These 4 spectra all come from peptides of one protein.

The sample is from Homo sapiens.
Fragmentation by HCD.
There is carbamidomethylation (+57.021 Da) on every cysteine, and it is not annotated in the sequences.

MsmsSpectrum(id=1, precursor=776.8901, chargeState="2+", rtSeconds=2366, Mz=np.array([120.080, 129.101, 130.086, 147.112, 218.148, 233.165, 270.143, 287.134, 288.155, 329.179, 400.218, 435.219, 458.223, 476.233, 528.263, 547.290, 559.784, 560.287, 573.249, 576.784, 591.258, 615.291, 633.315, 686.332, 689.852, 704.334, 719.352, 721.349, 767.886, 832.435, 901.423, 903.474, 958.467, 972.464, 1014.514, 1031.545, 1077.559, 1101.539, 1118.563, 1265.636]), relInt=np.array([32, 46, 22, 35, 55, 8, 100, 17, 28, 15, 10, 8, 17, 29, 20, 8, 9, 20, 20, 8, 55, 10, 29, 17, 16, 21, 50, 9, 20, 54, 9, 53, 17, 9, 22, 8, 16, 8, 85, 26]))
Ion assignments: y1 at 147.11; y2 at 218.15; y4 at 476.23; y5 at 591.26; y6 at 719.35; y7 at 832.44; y8 at 903.47; y10 at 1118.56; y10²⁺ at 559.78; y11 at 1265.64; y11²⁺ at 633.32; y12²⁺ at 689.85; b3 at 288.16; b4 at 435.22; b7 at 721.35; b10 at 1077.56; y1-H2O at 129.10; y1-NH3 at 130.09; y3-H2O at 329.18; y4-H2O at 458.22; y5-H2O at 573.25; y9-NH3 at 1014.51; y10-NH3 at 1101.54; b3-H2O at 270.14; parent-H2O²⁺ at 767.89; internal SQA at 287.13; internal SQAL at 400.22; imm. F at 120.08
Sequence: SSLFSQALKDEEAK
Chance of being right: 99%
Other candidates: none

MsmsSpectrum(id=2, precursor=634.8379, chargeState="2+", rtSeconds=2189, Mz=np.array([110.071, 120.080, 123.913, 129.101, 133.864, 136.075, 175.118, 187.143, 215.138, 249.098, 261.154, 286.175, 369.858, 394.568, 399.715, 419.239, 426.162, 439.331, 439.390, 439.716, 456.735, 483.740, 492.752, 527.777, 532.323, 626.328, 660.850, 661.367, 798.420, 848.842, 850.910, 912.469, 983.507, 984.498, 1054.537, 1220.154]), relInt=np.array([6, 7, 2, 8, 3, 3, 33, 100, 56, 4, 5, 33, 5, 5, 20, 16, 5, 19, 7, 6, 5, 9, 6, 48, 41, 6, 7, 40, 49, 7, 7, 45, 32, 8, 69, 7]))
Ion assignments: y1 at 175.12; y3 at 419.24; y4 at 532.32; y5 at 661.37; y6 at 798.42; y6²⁺ at 399.72; y7 at 912.47; y7²⁺ at 456.74; y8 at 983.51; y9 at 1054.54; y9²⁺ at 527.78; b2 at 215.14; b3 at 286.18; y8-NH3²⁺ at 483.74; a2 at 187.14; parent-NH3²⁺ at 626.33; imm. H at 110.07
Sequence: TLAANHELMLR
Chance of being right: 99%
Other candidates: none

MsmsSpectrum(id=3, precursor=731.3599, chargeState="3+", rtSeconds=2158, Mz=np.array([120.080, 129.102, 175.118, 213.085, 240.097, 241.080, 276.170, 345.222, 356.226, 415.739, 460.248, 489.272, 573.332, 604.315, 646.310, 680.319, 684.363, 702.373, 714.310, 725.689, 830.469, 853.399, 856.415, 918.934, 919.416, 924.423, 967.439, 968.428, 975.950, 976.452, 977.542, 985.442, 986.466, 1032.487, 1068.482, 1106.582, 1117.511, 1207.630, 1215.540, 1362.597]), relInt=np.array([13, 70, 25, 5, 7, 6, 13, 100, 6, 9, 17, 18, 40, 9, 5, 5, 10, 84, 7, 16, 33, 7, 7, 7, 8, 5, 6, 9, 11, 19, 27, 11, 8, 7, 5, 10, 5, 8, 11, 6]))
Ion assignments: y1 at 175.12; y3 at 345.22; y4 at 460.25; y5 at 573.33; y6 at 702.37; y7 at 830.47; y7²⁺ at 415.74; y8 at 977.54; y8²⁺ at 489.27; y9 at 1106.58; y10 at 1207.63; y10²⁺ at 604.32; y15²⁺ at 918.93; y16²⁺ at 975.95; y17²⁺ at 1032.49; b3 at 356.23; b7 at 856.42; b8 at 985.44; b10 at 1215.54; b11 at 1362.60; b15²⁺ at 924.42; y6-H2O at 684.36; y14-NH3²⁺ at 853.40; b8-H2O at 967.44; b8-NH3 at 968.43; b9-H2O at 1068.48; parent-NH3³⁺ at 725.69; internal FK at 276.17; imm. F at 120.08; y16²⁺ 13C at 976.45
Sequence: KLNNQEEETEFKELDGLR
Chance of being right: 99%
Other candidates: none

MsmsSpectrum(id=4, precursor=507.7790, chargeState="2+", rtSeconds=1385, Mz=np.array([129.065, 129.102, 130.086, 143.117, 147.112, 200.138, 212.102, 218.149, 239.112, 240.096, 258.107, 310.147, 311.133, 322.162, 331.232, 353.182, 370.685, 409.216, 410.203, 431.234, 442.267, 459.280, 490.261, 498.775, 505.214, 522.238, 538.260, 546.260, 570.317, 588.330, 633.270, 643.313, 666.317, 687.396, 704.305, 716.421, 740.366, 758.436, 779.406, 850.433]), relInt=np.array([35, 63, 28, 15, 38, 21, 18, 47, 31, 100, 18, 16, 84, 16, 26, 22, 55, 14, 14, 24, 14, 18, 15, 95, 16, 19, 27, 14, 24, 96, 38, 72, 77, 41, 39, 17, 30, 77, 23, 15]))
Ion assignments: y1 at 147.11; y2 at 218.15; y3 at 331.23; y5 at 588.33; y6 at 687.40; y7 at 758.44; y1-H2O at 129.10; y1-NH3 at 130.09; y2-H2O at 200.14; y4-NH3 at 442.27; y5-H2O at 570.32; b2-H2O at 239.11; b2-NH3 at 240.10; b3-H2O at 310.15; b3-NH3 at 311.13; b4-H2O at 409.22; b4-NH3 at 410.20; b5-H2O at 538.26; b6-H2O at 666.32; b7-H2O at 779.41; b8-H2O at 850.43; parent-H2O²⁺ at 498.78; internal EQ at 258.11
Sequence: QQAVEQIAK
Chance of being right: 99%
Other candidates: none

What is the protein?
Coiled-coil domain-containing protein 89 (CCDC89, Q8N998).

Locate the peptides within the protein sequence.
KLNNQEEETEFKELDGLR (29-46), TLAANHELMLR (128-138), SSLFSQALKDEEAK (162-175), QQAVEQIAK (241-249).

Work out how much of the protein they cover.
52 of 374 residues; coverage 14%.